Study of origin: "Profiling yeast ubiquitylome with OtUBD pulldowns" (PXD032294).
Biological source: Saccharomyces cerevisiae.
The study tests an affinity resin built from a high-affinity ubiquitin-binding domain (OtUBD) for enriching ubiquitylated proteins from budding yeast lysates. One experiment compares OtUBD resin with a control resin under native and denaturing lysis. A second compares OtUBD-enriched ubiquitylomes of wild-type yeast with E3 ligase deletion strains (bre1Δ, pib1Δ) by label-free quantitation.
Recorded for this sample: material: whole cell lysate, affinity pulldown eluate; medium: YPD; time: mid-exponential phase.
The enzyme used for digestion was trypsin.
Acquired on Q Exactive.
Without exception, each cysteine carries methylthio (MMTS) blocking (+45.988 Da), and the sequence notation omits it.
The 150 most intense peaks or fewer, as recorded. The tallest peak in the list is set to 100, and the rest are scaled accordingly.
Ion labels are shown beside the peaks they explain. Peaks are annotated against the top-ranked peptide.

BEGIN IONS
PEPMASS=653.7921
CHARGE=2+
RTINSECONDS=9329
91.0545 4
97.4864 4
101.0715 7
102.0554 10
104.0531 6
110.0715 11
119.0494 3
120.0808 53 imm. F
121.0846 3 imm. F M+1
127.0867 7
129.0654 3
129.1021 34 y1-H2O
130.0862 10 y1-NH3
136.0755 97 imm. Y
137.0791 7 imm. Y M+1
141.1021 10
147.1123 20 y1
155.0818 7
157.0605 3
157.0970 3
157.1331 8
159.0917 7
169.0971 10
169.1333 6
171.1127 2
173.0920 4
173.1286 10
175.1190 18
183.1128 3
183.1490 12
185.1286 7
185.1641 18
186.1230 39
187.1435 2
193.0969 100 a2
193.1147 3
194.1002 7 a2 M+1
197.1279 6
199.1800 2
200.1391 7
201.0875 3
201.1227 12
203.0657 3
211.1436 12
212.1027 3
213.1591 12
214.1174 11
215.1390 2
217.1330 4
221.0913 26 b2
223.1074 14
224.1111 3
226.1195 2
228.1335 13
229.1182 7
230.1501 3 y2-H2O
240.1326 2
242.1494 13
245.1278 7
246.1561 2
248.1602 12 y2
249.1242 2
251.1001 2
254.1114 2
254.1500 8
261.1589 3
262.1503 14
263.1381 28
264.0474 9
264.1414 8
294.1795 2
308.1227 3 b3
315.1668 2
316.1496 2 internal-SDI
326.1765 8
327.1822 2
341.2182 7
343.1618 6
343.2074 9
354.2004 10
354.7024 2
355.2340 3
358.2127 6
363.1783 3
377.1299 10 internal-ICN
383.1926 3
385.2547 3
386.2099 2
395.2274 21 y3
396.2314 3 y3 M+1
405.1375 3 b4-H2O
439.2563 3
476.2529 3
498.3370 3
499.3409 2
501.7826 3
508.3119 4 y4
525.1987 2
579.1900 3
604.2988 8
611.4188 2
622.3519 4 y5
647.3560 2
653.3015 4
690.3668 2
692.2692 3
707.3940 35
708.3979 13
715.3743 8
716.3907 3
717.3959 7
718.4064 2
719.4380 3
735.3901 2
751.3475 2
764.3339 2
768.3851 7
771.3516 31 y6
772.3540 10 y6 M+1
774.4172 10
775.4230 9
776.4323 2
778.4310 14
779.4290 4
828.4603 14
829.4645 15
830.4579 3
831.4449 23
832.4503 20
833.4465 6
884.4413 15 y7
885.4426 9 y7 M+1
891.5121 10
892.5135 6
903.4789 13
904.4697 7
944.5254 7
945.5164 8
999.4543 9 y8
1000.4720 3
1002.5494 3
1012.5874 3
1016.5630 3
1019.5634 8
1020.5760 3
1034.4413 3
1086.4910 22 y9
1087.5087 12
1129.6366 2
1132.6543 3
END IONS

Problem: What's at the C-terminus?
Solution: K, lysine.

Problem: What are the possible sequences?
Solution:
#1 GYSDICNIFTK (confidence 0.99)

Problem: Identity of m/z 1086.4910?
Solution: For m/z 1086.4910, the assignment is y9: the last 9 residues (SDICNIFTK), charge 1+.